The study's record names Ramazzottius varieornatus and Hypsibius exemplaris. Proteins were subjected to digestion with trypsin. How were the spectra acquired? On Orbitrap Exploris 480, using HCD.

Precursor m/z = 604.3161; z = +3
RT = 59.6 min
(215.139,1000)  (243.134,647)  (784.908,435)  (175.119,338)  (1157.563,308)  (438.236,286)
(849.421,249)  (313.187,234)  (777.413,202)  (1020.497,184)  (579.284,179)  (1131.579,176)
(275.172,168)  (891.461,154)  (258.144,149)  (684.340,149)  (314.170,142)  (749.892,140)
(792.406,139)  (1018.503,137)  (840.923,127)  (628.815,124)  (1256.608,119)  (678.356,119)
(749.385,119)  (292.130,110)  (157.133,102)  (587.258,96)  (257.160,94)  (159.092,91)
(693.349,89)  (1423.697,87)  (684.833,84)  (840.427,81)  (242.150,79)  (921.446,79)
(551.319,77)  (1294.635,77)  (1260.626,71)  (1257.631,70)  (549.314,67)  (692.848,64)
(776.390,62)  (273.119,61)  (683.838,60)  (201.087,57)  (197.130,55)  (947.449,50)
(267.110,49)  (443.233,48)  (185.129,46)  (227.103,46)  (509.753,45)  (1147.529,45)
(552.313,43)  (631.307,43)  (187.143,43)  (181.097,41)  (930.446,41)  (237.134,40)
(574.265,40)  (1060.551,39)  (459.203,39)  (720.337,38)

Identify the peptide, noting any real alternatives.
LEALQVHENPEIYQK - 0.99

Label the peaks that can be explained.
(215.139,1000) [a2]  (243.134,647) [b2]  (784.908,435) [y13²⁺]  (175.119,338) [unassigned]  (1157.563,308) [y9]  (438.236,286) [y3]
(849.421,249) [y14²⁺]  (313.187,234) [int ALQ]  (777.413,202) [y6]  (1020.497,184) [y8]  (579.284,179) [y9²⁺]  (1131.579,176) [b10]
(275.172,168) [y2]  (891.461,154) [y7]  (258.144,149) [y2-NH3]  (684.340,149) [y11-NH3²⁺]  (314.170,142) [b3]  (749.892,140) [y12²⁺+i]
(792.406,139) [unassigned]  (1018.503,137) [unassigned]  (840.923,127) [y14-NH3²⁺]  (628.815,124) [y10²⁺]  (1256.608,119) [y10]  (678.356,119) [b12-H2O²⁺]
(749.385,119) [y12²⁺]  (292.130,110) [int YQ]  (157.133,102) [int AL-CO]  (587.258,96) [unassigned]  (257.160,94) [y2-H2O]  (159.092,91) [unassigned]
(693.349,89) [y11²⁺+i]  (1423.697,87) [unassigned]  (684.833,84) [unassigned]  (840.427,81) [y14-H2O²⁺]  (242.150,79) [int LQ]  (921.446,79) [unassigned]
(551.319,77) [y4]  (1294.635,77) [unassigned]  (1260.626,71) [b11]  (1257.631,70) [unassigned]  (549.314,67) [unassigned]  (692.848,64) [y11²⁺]
(776.390,62) [y13-NH3²⁺]  (273.119,61) [unassigned]  (683.838,60) [y11-H2O²⁺]  (201.087,57) [int EA]  (197.130,55) [unassigned]  (947.449,50) [unassigned]
(267.110,49) [int HE]  (443.233,48) [unassigned]  (185.129,46) [int AL]  (227.103,46) [int PE]  (509.753,45) [unassigned]  (1147.529,45) [unassigned]
(552.313,43) [unassigned]  (631.307,43) [int PEIYQ]  (187.143,43) [unassigned]  (181.097,41) [unassigned]  (930.446,41) [unassigned]  (237.134,40) [int VH]
(574.265,40) [unassigned]  (1060.551,39) [unassigned]  (459.203,39) [unassigned]  (720.337,38) [unassigned]

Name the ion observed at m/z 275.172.
The signal at m/z 275.172 is annotated y2: the last 2 residues (QK), charge 1+.